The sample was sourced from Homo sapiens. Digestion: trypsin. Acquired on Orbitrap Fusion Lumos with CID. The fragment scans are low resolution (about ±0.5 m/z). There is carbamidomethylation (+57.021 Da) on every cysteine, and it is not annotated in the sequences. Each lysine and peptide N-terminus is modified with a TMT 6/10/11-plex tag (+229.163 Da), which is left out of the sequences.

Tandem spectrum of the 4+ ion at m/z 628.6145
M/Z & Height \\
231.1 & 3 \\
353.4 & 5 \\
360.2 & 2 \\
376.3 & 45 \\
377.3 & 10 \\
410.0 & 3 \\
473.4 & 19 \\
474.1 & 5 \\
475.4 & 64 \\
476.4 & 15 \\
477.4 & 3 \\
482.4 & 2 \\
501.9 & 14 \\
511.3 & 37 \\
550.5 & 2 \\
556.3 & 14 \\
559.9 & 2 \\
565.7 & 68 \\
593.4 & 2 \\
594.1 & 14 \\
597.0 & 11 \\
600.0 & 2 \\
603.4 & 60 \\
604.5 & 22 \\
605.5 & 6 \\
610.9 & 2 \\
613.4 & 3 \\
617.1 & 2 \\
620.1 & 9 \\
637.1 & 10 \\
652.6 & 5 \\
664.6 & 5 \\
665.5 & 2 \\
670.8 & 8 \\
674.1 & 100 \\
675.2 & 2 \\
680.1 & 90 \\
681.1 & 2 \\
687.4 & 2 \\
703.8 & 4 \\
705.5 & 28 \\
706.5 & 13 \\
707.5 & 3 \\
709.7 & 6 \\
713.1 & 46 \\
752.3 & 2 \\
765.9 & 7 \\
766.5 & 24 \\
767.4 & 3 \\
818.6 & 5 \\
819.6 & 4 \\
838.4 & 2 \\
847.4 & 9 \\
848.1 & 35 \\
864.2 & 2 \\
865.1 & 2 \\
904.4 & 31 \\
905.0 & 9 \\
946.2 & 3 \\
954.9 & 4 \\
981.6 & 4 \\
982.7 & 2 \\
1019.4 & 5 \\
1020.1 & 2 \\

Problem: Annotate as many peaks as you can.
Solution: b16+++ = 680.1, b13+++ = 565.7, y2 = 475.4, b14+++ = 603.4, b17+++ = 713.1, y1 = 376.3, b12+++ = 511.3, b14++ = 904.4, y4 = 705.5, b11+++ = 473.4, y2 M+1 = 476.4, y4 M+1 = 706.5, b15+++ = 637.1, y1 M+1 = 377.3, b13++ = 847.4, b12++ = 765.9, b11++ = 709.7, y4++ = 353.4, b16++ = 1019.4, y5 = 818.6, y6 = 981.6, b15++ = 954.9, y5++ = 410.0, y6 M+1 = 982.7

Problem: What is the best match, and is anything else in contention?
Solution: TLLASTHVNHNIYITEVK
Posterior probability: 0.99
Other possibilities: nothing close